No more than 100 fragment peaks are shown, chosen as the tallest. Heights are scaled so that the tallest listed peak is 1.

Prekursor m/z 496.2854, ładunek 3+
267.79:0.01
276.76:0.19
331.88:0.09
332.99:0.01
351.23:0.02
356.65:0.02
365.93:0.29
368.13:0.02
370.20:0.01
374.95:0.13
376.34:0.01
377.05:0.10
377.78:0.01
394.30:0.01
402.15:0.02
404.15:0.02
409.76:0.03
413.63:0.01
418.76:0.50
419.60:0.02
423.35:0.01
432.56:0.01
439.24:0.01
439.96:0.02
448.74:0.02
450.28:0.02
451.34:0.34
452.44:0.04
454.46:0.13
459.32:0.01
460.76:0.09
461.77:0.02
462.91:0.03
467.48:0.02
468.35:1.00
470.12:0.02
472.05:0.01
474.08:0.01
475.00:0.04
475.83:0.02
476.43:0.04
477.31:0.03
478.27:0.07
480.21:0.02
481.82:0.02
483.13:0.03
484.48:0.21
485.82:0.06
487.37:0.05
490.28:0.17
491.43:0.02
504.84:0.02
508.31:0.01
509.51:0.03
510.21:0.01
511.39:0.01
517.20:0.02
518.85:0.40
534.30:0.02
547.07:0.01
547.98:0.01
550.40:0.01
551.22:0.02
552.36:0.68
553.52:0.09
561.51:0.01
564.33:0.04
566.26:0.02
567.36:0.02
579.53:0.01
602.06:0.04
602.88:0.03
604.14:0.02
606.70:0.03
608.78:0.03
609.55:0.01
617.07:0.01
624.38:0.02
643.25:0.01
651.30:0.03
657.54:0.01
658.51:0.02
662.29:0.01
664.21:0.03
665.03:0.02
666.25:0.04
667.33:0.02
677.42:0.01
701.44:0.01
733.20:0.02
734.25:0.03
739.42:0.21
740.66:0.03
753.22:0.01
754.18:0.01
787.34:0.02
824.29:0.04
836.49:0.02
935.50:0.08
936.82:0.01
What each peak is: 451.34: y1 +K(+304.21), 552.36: y2 +T, 276.76: y2^2+, 374.95: y4^2+ +PV, 739.42: b4, 836.49: b5 +P, 418.76: b5^2+, 935.50: b6 +V, 468.35: b6^2+, 365.93: y4-H2O^2+, 553.52: y2 M+1
First choice: (+304.21)-FGDDPVTK(+304.21)
Estimated confidence: 0.99
PTMs: a TMTpro tag on the N-terminus and a TMTpro tag on K8 | Chemical formula: C55[13C]14H109N11[15N]4O20 | Bond coverage: 4 of 7 | Measured neutral mass: 1485.834 Da

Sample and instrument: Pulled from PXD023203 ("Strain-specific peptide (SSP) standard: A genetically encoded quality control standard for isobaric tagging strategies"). Species sampled: Mus musculus. Experimental condition: material: liver; mixed channels: liver from 8 mouse strains (129S1/SvImJ, A/J, C57BL/6J, CAST/EiJ, NOD/ShiLtJ, NZO/HlLtJ, PWK/PhJ, WSB/EiJ). The protease used was trypsin. The spectra come from Orbitrap Eclipse, and fragmentation was by CID. Fragment m/z values are accurate only to about 0.5.